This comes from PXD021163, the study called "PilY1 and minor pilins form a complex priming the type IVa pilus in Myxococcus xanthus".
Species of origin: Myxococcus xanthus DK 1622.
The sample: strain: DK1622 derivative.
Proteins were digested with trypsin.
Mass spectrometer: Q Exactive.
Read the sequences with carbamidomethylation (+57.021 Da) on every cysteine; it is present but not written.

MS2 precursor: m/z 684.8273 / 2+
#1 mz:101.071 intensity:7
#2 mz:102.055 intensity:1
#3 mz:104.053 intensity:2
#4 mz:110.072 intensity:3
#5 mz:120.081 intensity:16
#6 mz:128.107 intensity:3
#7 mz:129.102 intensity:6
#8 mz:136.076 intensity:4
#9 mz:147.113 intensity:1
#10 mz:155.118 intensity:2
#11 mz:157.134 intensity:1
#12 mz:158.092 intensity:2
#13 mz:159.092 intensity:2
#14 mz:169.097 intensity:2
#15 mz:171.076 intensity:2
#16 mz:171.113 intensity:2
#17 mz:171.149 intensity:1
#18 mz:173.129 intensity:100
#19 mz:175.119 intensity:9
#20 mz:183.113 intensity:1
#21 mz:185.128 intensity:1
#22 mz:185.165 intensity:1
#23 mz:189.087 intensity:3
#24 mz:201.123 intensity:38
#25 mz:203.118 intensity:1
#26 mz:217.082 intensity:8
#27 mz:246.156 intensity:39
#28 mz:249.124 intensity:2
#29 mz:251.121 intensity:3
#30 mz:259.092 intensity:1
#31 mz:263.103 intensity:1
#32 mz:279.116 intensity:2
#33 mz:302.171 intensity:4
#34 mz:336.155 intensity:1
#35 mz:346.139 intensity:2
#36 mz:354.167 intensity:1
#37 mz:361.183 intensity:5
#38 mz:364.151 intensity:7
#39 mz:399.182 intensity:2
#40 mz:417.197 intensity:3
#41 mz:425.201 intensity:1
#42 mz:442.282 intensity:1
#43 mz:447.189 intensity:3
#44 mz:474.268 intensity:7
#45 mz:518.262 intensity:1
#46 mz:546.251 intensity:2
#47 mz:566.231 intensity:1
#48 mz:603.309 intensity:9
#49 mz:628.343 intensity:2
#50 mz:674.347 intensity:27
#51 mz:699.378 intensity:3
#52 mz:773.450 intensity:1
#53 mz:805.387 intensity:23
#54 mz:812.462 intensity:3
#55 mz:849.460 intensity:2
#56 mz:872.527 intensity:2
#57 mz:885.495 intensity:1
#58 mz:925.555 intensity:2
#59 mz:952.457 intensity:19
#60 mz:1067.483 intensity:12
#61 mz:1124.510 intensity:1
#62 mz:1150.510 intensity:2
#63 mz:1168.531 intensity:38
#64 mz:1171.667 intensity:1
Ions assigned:
175.119	y1
246.156	y2
361.183	y3
474.268	y4
603.309	y5
674.347	y6
805.387	y7
952.457	y8
1067.483	y9
1168.531	y10
201.123	b2
302.171	b3
417.197	b4
158.092	y1-17
1150.510	y10-18
183.113	b2-18
546.251	b5-18
173.129	a2
189.087	int(TD-28)
217.082	int(TD)
251.121	int(FM-28)
263.103	int(DF)
279.116	int(FM)
346.139	int(TDF-18)
364.151	int(TDF)
102.055	E immonium
104.053	M immonium
120.081	F immonium
Candidate: TVTDFMAELDAR [99%]
Theoretical neutral mass: 1367.6391 Da
Bond coverage: 10 of 11
Source protein: Peptidase homolog, M20 family (MXAN_0255, Q1DFN7)
Protein's organism: Myxococcus xanthus
Neutral mass: 1367.640 Da